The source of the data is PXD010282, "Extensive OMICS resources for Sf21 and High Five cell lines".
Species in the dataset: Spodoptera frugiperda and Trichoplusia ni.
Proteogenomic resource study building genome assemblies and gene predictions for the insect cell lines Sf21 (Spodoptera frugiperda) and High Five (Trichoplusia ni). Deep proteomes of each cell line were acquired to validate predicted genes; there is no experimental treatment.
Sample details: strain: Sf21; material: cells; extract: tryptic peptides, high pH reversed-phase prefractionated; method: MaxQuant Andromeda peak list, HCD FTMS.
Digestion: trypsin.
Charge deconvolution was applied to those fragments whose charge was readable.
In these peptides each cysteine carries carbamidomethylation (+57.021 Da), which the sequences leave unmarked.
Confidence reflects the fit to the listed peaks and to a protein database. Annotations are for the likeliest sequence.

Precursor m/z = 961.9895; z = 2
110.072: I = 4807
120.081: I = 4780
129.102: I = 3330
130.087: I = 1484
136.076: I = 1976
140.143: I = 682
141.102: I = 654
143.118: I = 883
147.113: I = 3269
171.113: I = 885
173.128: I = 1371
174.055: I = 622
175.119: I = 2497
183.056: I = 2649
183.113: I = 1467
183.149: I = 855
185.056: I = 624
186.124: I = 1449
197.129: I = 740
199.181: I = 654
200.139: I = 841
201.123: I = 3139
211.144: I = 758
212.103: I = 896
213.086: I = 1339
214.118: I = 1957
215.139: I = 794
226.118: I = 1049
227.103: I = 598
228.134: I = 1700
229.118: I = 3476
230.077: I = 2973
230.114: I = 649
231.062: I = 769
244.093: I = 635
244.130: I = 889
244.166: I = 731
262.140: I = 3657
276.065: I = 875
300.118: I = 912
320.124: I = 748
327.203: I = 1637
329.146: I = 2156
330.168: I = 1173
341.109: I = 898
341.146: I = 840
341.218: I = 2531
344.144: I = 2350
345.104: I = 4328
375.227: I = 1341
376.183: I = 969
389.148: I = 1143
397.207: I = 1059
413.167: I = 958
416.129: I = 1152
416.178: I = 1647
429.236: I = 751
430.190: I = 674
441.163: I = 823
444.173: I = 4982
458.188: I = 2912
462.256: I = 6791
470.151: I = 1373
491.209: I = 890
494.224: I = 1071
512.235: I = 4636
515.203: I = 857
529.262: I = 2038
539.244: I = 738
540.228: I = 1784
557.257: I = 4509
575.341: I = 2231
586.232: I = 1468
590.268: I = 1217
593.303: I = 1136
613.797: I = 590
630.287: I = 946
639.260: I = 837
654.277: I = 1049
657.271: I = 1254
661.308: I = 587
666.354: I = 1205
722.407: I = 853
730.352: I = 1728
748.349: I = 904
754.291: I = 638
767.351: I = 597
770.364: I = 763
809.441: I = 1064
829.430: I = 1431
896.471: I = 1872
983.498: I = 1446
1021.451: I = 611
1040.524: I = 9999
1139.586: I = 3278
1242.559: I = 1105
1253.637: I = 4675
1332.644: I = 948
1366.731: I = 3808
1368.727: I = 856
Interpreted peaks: 120.081 = immonium F | 129.102 = y_1-H2O | 130.087 = y_1-NH3 | 147.113 = y_1 | 186.124 = int NV-CO | 200.139 = int LN-CO | 201.123 = a_2 | 214.118 = int NV | 228.134 = int LN | 229.118 = b_2 | 230.077 = int DN | 231.062 = int DD | 244.130 = y_2-H2O | 262.140 = y_2 | 327.203 = int NVL | 329.146 = int DNV | 344.144 = b_3 | 345.104 = int DDN | 375.227 = y_3 | 429.236 = int LSLD | 430.190 = a_4 | 441.163 = b_4-NH3 | 444.173 = int DDNV | 458.188 = b_4 | 462.256 = y_4 | 529.262 = a_5 | 539.244 = b_5-H2O | 540.228 = b_5-NH3 | 557.257 = b_5 | 575.341 = y_5 | 722.407 = y_6 | 767.351 = b_7-NH3 | 809.441 = y_7 | 896.471 = y_8 | 983.498 = y_9 | 1040.524 = y_10 | 1139.586 = y_11 | 1253.637 = y_12 | 1366.731 = y_13
Best hit: IDDNVLNVGSSSFLSLDK
Est. probability: 99%
Alternative assignments: none found
PTMs: none; Chemical formula: C83H135N21O31; Calculated mass: 1921.9633 Da; Error: +0.6 ppm; Matched intensity: 59%; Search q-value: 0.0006